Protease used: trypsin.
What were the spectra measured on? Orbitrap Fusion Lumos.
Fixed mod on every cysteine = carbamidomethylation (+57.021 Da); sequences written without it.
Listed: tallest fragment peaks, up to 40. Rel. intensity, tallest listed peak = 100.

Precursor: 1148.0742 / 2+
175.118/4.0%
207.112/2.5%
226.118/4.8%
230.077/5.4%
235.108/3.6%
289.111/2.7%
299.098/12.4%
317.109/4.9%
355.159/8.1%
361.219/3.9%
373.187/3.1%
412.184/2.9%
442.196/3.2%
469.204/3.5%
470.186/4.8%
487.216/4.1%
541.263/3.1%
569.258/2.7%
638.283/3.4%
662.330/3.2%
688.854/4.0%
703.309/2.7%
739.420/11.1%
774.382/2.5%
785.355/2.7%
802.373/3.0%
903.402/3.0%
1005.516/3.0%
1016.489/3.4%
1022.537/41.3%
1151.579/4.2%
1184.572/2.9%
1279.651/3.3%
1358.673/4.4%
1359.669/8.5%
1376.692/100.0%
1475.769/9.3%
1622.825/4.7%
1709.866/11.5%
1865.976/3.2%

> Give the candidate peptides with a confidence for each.
DNSLGVSFVPQEPGEHQISVR 0.99

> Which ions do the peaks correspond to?
175.118: y1 | 207.112: int(SF-CO) | 226.118: int(PQ) | 230.077: b2 | 235.108: int(SF) | 289.111: a3 | 299.098: b3-H2O | 317.109: b3 | 355.159: int(PQE) | 361.219: y3 | 412.184: b4-H2O | 469.204: b5-H2O | 470.186: b5-NH3 | 487.216: b5 | 569.258: b6-NH3 | 662.330: int(PGEHQI) | 688.854: y12 2+ | 739.420: y6 | 802.373: b8-H2O | 1005.516: y9-NH3 | 1022.537: y9 | 1151.579: y10 | 1279.651: y11 | 1358.673: y12-H2O | 1359.669: y12-NH3 | 1376.692: y12 | 1475.769: y13 | 1622.825: y14 | 1709.866: y15

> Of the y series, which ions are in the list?
y1, y3, y6, y9, y10, y11, y12, y13, y14 and y15.

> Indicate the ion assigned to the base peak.
m/z 1376.692 is y12: the last 12 residues (PQEPGEHQISVR), charge 1+.